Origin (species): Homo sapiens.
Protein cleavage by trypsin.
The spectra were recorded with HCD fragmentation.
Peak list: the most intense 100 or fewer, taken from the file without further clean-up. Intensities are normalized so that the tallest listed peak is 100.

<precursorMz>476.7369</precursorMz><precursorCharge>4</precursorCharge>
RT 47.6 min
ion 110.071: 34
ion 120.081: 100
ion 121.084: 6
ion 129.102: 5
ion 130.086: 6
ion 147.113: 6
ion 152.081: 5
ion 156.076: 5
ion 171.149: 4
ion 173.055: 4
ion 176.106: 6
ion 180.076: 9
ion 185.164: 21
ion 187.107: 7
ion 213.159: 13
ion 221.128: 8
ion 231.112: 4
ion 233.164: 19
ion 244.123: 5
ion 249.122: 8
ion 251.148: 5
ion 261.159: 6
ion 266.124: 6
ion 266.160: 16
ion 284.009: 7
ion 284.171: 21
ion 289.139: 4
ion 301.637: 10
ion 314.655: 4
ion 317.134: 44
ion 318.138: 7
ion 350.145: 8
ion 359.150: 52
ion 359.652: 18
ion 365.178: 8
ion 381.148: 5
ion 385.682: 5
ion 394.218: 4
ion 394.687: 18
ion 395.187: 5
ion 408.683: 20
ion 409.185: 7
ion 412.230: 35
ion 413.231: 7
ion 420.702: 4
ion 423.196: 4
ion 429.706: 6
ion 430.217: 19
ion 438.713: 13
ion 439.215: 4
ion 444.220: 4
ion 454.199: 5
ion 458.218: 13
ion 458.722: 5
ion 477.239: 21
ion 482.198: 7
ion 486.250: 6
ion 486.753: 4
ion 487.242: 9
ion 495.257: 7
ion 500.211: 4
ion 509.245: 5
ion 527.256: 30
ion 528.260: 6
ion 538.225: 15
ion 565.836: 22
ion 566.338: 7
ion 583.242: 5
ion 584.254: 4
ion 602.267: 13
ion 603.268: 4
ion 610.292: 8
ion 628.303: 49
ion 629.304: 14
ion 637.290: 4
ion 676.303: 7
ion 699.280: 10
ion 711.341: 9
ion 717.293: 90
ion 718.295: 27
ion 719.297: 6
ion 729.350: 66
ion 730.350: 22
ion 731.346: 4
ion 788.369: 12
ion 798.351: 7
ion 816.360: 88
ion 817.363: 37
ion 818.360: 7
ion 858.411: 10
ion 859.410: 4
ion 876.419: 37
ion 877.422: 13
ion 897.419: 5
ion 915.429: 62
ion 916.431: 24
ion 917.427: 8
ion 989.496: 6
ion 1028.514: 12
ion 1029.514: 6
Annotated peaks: immonium H (110.07); immonium F (120.08); immonium F M+1 (121.08); y1-H2O (129.10); y1-NH3 (130.09); y1 (147.11); a1 (152.08); int(GD) (173.06); b1 (180.08); int(VL-CO) (185.16); int(VL) (213.16); int(FT-CO) (221.13); int(FT-H2O) (231.11); int(LF-CO) (233.16); b4^2 (244.12); int(FT) (249.12); int(HL) (251.15); int(LF) (261.16); int(GAH) (266.12); y2-H2O (266.16); y2 (284.17); a2 (289.14); b5^2 (301.64); y6^2 (314.66); b2 (317.13); b2 M+1 (318.14); b6-H2O^2 (350.15); b6^2 (359.15); b6^2 M+1 (359.65); y7^2 (365.18); int(DGAH) (381.15); y4-H2O (394.22); b7^2 (408.68); b7^2 M+1 (409.19); y4 (412.23); y4 M+1 (413.23); int(HLGD) (423.20); y8-H2O^2 (429.71); b3 (430.22); y8^2 (438.71); y8^2 M+1 (439.22); b8^2 (458.22); b8^2 M+1 (458.72); y9-H2O^2 (486.25); y9-H2O^2 M+1 (486.75); b4 (487.24); y9^2 (495.26); y5-H2O (509.25); y5 (527.26); y5 M+1 (528.26); b5-H2O (584.25); b5 (602.27); b5 M+1 (603.27); y6-H2O (610.29); y6 (628.30); y6 M+1 (629.30); b6-H2O (699.28); y7-H2O (711.34); b6 (717.29); b6 M+1 (718.30); b6 M+2 (719.30); y7 (729.35); y7 M+1 (730.35); a7 (788.37); b7-H2O (798.35); b7 (816.36); b7 M+1 (817.36); b7 M+2 (818.36); y8-H2O (858.41); y8-H2O M+1 (859.41); y8 (876.42); y8 M+1 (877.42); b8-H2O (897.42); b8 (915.43); b8 M+1 (916.43); b8 M+2 (917.43); y9 (989.50); b9 (1028.51); b9 M+1 (1029.51)
Candidates, best first: {"[+42.0106]-HHLGDDVVLFTTDGAHK": 0.99}
PTMs: acetylation on the N-terminus; Elemental formula: C84H126N24O27; Theoretical neutral mass: 1902.9224 Da; Explained intensity: 89%; From protein: Beta-galactosidase (GLB1, P16278); Position in protein: 209-225; Precursor neutral mass: 1902.918 Da